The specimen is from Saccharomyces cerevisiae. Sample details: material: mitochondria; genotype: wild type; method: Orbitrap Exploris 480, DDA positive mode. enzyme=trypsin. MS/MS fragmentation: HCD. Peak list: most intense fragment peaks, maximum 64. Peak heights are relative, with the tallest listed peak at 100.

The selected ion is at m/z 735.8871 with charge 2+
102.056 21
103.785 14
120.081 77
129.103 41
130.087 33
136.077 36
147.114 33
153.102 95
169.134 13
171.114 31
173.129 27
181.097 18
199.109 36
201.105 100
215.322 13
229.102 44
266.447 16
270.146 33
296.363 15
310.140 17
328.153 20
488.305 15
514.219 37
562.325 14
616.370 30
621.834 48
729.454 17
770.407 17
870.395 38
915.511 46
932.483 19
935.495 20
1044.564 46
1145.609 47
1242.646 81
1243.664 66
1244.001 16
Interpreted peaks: 147.114 -> y(1) +K, 488.305 -> y(4) +DIL, 616.370 -> y(5) +Q, 729.454 -> y(6) +I, 915.511 -> y(8) +AD, 1044.564 -> y(9) +E, 1145.609 -> y(10) +T, 621.834 -> y(11)++ +P, 229.102 -> b(2) +PM, 129.103 -> y(1)-H2O, 130.087 -> y(1)-NH3, 201.105 -> a(2), 171.114 -> int(PT-CO), 181.097 -> int(PT-H2O), 199.109 -> int(PT), 310.140 -> int(PTE-H2O), 328.153 -> int(PTE), 514.219 -> int(PTEAD), 102.056 -> imm. E
Rank 1: PMPTEADIQDILK 90%
Mods: none | Calculated mass: 1469.7436 Da | Mass error: +10.9 ppm | Source protein: Glycerol-3-phosphate dehydrogenase, mitochondrial (GUT2, P32191) | Position in protein: 384-396 | Taxon: Saccharomyces cerevisiae | Residues whose order the peaks leave open: P1-M2, A6-D7, D10-L12